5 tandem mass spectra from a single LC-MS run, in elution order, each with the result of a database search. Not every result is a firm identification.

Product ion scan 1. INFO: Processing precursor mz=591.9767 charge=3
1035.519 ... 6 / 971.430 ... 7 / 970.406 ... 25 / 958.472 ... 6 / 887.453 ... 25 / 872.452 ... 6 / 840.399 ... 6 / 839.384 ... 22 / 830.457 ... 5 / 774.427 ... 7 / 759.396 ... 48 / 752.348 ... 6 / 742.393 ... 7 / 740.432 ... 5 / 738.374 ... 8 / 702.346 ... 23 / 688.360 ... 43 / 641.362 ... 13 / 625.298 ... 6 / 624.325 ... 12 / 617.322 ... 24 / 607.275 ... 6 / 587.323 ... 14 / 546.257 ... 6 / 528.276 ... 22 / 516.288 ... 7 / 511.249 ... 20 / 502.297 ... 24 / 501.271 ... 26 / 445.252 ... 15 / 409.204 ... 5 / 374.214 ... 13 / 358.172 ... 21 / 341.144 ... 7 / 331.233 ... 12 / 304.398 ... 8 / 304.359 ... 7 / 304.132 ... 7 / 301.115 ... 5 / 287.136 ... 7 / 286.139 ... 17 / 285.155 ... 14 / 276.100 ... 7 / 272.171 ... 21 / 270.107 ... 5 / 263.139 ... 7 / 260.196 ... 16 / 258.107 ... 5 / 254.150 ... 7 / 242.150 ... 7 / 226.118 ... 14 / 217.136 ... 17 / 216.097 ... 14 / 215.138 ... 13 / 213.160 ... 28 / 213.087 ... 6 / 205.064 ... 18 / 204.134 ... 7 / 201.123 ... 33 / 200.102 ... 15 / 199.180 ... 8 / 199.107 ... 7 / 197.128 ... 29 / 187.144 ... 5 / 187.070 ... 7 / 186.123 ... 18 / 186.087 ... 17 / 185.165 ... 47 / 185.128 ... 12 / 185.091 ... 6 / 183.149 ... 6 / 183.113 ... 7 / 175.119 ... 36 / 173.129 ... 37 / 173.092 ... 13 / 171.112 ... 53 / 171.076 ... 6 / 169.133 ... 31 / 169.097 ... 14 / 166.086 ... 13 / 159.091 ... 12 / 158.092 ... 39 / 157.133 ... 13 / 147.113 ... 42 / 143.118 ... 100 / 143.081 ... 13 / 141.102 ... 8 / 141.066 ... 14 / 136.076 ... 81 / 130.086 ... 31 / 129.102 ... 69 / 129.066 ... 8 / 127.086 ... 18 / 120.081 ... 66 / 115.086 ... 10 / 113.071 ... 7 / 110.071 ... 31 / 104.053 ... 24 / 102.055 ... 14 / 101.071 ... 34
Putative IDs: {"AVDK[Carbamyl]AIVM[Oxidation]GAAADGNALK": "fairly confident"}
Monoisotopic mass: 1772.9091 Da
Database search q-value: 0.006
Assigned peaks: imm M 104.053, y1-H2O 129.102, y1-NH3 130.086, a2 143.118, y1 147.113, b2 171.112, internal GAA 200.102, internal AAD 258.107, y2 260.196, internal M[Oxidation]GA 276.100, b3 286.139, internal VM[Oxidation]G 304.132, y3 331.233, internal DK[Carbamyl]A 358.172, y5 502.297, b5-NH3 511.249, b5 528.276, y6 617.322, b6 641.362, y7 688.360, b7 740.432, y8 759.396, p++ 887.453

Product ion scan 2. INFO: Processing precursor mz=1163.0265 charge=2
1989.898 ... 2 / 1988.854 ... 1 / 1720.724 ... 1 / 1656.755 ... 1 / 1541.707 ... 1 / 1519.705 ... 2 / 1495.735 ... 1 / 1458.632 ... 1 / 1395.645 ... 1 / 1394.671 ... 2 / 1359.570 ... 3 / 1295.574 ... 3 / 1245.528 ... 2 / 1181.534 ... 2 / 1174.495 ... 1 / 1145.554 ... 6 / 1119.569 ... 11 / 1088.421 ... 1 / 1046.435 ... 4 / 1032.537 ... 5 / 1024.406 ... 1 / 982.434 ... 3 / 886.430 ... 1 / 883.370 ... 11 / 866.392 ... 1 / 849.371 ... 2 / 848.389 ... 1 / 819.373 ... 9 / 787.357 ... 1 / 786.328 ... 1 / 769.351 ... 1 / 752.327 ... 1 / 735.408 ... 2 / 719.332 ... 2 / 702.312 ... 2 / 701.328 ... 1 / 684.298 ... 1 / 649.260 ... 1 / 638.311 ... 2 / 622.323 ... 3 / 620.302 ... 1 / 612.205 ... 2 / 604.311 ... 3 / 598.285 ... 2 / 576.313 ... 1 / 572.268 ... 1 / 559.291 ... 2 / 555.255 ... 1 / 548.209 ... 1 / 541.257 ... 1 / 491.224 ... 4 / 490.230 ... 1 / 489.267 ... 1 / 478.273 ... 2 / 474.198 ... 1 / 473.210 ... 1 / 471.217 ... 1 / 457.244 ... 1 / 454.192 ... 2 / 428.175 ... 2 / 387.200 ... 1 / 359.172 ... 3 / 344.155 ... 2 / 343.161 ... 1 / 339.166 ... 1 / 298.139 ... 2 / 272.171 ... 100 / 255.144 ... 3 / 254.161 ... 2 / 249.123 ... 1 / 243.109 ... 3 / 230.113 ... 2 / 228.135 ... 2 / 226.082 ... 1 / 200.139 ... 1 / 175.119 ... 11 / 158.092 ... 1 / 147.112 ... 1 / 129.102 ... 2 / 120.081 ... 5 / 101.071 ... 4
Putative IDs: {"FTQNLDFVNAQYPHM[Oxidation]DDPR at M+1": "confident"}
Monoisotopic mass: 2323.0328 Da
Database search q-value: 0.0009
Assigned peaks: imm Q 101.071, imm F 120.081, y1-NH3 158.092, y1 175.119, internal NL-CO 200.139, internal NL 228.135, internal TQ 230.113, internal QN 243.109, b2 249.123, y2-H2O 254.161, y2-NH3 255.144, y2 272.171, internal NLD 343.161, internal TQN 344.155, b3-H2O 359.172, y3 387.200, internal QNLD 471.217, b4-H2O 473.210, b4-NH3 474.198, internal NLDF 490.230, b4 491.224, a5 576.313, b5 604.311, internal PHM[Oxidation]DD 612.205, y5 649.260, b6-H2O 701.328, b6-NH3 702.312, b6 719.332, y7-CH4SO 819.373, b7-H2O 848.389, b7-NH3 849.371, b7 866.392, y7 883.370, y8-CH4SO 982.434, y8 1046.435, y9 1174.495, y10-CH4SO 1181.534, y10 1245.528, y11-CH4SO 1295.574, y11 1359.570, y12 1458.632, y13-CH4SO 1541.707, y14 1720.724

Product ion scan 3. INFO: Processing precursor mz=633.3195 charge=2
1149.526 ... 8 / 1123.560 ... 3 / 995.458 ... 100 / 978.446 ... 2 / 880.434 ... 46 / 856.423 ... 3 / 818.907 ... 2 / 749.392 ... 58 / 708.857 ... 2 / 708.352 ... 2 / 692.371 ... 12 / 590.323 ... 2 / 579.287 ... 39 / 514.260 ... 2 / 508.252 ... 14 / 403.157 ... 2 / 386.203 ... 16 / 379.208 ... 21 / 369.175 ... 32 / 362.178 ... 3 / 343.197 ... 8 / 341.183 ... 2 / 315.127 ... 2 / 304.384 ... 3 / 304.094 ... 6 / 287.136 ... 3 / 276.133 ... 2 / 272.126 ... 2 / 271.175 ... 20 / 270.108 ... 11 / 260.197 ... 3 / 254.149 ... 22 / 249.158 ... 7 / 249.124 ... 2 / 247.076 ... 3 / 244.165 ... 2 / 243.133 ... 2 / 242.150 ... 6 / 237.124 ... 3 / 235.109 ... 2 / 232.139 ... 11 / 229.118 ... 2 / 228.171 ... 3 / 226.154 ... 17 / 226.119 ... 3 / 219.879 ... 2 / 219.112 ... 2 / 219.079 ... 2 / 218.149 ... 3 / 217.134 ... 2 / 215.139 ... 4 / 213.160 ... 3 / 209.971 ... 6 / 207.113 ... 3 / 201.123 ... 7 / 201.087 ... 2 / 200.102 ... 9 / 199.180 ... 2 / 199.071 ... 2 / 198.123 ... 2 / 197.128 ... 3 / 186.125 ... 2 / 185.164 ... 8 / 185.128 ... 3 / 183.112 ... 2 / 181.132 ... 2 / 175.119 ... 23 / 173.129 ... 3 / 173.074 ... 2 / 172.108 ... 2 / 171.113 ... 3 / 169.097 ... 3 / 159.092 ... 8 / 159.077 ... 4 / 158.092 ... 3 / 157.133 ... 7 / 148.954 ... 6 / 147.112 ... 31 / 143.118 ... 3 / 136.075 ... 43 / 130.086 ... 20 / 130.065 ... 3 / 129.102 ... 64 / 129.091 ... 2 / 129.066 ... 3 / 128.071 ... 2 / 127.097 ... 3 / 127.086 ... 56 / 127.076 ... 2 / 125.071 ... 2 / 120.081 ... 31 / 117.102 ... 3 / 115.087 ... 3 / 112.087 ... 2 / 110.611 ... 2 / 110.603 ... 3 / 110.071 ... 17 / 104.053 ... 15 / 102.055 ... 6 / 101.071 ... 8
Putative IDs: {"VK[Carbamyl]DMGLAEFGR": "leaning", "[Carbamyl]-VKDMGLAEFGR": "doubtful"}
Same sequence; the site is what is uncertain.
Assigned peaks (top candidate): imm E 102.055, imm M 104.053, imm R-NH3 112.087, imm F 120.081, internal GL-CO 143.118, internal LA-CO 157.133, y1-NH3 158.092, internal GL 171.113, y1 175.119, internal LA 185.128, internal AE 201.087, internal DM-CO 219.079, y2 232.139, internal GLA 242.150, internal DM 247.076, b2-NH3 254.149, b2 271.175, internal K[Carbamyl]D 287.136, internal DMG 304.094, y3-NH3 362.178, b3-NH3 369.175, y3 379.208, b3 386.203, y4 508.252, y5 579.287, y6 692.371, y7 749.392, y8 880.434, y9 995.458, y10-NH3 1149.526

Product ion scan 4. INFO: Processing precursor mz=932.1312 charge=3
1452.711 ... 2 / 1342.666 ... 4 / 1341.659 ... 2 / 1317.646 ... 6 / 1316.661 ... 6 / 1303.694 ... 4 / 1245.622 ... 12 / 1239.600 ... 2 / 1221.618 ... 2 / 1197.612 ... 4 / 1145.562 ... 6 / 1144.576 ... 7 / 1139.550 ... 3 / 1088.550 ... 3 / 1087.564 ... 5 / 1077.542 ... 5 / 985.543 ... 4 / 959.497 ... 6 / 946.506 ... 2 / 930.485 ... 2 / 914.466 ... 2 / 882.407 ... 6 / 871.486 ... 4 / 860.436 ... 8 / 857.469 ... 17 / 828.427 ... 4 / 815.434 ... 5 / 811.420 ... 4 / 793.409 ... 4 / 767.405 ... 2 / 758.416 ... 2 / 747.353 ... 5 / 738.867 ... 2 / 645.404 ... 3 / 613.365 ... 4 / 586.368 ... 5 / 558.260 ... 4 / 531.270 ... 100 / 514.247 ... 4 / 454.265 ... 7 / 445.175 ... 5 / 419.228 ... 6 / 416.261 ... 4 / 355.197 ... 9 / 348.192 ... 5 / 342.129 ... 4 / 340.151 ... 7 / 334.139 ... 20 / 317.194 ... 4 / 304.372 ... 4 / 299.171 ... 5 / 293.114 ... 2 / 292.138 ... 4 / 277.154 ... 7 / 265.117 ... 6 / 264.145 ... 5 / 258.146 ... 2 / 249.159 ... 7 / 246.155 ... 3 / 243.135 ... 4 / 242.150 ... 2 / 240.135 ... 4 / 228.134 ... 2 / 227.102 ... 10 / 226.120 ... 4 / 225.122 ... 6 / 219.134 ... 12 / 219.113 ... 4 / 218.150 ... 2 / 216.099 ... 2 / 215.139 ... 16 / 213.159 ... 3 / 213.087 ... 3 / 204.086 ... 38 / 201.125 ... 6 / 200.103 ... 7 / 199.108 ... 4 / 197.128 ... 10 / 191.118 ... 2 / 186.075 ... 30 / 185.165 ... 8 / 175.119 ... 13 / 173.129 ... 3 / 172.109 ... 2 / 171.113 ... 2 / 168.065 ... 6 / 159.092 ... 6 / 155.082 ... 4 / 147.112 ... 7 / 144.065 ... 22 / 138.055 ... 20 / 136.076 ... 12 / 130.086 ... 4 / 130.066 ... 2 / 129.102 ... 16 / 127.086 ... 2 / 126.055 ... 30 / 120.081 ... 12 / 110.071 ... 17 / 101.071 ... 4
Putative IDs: {"EIDPEKVWSTPGHATGGAVLTDPGAMR at M+2": "fairly confident"}
Monoisotopic mass: 2791.3599 Da
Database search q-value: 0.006
Assigned peaks: imm H 110.071, imm W 159.092, y1 175.119, a2 215.139, internal TGG 216.099, b2-H2O 225.122, internal PGA 226.120, internal GAV 228.134, b2 243.135, internal PGH 292.138, b3-H2O 340.151, internal DPE 342.129, internal PEK 355.197, internal PEKV 454.265, y5-NH3 514.247, y5 531.270, b13++ 738.867, y7 747.353, b7-H2O 793.409, b7 811.420, y8 860.436, y9 959.497, y11 1087.564, y12 1144.576, y13 1245.622, y14 1316.661

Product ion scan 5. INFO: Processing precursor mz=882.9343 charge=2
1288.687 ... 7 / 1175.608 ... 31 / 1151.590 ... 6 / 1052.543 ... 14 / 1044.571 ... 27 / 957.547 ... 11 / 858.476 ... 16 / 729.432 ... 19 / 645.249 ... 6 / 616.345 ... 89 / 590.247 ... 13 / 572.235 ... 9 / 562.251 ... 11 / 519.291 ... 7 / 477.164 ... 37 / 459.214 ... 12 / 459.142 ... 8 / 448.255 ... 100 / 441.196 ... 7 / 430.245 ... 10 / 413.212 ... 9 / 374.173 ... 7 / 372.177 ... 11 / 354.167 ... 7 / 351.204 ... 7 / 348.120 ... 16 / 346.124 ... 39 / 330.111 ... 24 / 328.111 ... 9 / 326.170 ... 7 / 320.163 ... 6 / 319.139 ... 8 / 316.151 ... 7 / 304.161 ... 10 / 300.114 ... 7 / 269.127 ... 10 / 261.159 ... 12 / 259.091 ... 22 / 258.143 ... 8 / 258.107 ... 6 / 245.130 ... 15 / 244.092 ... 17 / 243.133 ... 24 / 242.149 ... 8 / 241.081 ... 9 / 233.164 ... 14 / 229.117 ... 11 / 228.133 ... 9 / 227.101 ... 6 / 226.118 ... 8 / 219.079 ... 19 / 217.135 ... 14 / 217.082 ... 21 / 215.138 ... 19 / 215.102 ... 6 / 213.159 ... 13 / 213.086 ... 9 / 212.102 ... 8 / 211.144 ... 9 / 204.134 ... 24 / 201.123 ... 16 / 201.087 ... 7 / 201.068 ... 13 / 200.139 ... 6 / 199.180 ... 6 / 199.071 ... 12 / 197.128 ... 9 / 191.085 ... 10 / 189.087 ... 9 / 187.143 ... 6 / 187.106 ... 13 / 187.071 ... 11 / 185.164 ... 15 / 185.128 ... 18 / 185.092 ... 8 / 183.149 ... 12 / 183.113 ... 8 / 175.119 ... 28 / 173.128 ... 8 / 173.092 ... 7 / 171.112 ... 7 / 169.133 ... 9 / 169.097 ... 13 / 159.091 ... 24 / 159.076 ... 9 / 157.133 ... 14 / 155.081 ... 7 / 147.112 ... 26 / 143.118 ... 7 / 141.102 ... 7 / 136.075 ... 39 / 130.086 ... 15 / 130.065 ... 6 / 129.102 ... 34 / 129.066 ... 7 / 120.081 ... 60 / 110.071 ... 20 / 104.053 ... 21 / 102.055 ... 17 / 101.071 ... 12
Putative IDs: {"MSEEIMSVELPAPFGK": "leaning"}
Assigned peaks: imm E 102.055, imm M 104.053, imm F 120.081, y1-H2O 129.102, y1-NH3 130.086, internal PA-CO 141.102, y1 147.112, internal PA 169.097, internal LP-CO 183.149, y2-NH3 187.106, internal SE-CO 189.087, a2 191.085, internal SE-H2O 199.071, b2-H2O 201.068, internal VE-CO 201.123, y2 204.134, internal LP 211.144, internal EI-CO 215.138, internal SE 217.082, internal IM-CO 217.135, b2 219.079, internal VE 229.117, internal EE-H2O 241.081, internal EI 243.133, internal IM 245.130, internal EE 259.091, internal SVE 316.151, internal SEE-H2O 328.111, b3-H2O 330.111, internal SEE 346.124, b3 348.120, y3 351.204, internal EEI-H2O 354.167, internal EEI 372.177, internal EIM 374.173, y4-H2O 430.245, y4 448.255, b4 477.164, y5 519.291, a5 562.251, b5-H2O 572.235, b5 590.247, y6 616.345, y7 729.432, y8 858.476, y9 957.547, y10 1044.571, y11 1175.608, y12 1288.687

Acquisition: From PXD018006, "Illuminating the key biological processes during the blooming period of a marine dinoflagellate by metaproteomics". Source organism: Prorocentrum donghaiense. For digestion, trypsin was used. Note that the data were acquired on Q Exactive HF with HCD fragmentation.